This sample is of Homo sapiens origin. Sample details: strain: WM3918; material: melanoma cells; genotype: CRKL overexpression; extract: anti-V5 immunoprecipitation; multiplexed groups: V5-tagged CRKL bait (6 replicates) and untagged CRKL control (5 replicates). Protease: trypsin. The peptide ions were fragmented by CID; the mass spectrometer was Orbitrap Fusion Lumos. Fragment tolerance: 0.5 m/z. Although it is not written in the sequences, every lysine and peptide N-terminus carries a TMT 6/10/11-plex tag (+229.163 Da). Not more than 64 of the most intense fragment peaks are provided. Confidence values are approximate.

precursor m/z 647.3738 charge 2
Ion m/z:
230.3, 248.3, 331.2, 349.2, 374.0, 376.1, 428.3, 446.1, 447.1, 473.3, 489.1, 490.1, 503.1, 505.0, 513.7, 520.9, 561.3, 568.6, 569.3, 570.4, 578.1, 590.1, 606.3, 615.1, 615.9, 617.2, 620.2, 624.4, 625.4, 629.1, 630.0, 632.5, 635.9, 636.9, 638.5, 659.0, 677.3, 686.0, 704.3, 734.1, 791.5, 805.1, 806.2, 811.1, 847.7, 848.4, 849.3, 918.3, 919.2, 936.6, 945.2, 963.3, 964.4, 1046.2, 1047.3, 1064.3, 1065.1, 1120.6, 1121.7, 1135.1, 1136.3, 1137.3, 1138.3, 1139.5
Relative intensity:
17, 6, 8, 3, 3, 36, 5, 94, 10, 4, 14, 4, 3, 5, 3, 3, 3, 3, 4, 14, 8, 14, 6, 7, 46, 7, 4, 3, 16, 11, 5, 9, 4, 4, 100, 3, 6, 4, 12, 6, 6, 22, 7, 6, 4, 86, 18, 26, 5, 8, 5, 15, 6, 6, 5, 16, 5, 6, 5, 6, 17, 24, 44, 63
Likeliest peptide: TDGSSQIK 99%
Modifications: only the fixed ones
Matched intensity: 53%
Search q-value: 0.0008
Precursor neutral mass: 1292.733 Da
Termini: one end was not made by the enzyme
Order not shown by the fragments: none
Assignments: 331.2 [b_1], 376.1 [y_1], 446.1 [b_2], 447.1 [b_2 isotope], 489.1 [y_2], 490.1 [y_2 isotope], 503.1 [b_3], 590.1 [b_4], 617.2 [y_3], 638.5 [parent-H2O^2+], 677.3 [b_5], 704.3 [y_4], 805.1 [b_6], 806.2 [b_6 isotope], 848.4 [y_6], 849.3 [y_6 isotope], 918.3 [b_7], 919.2 [b_7 isotope], 963.3 [y_7], 964.4 [y_7 isotope]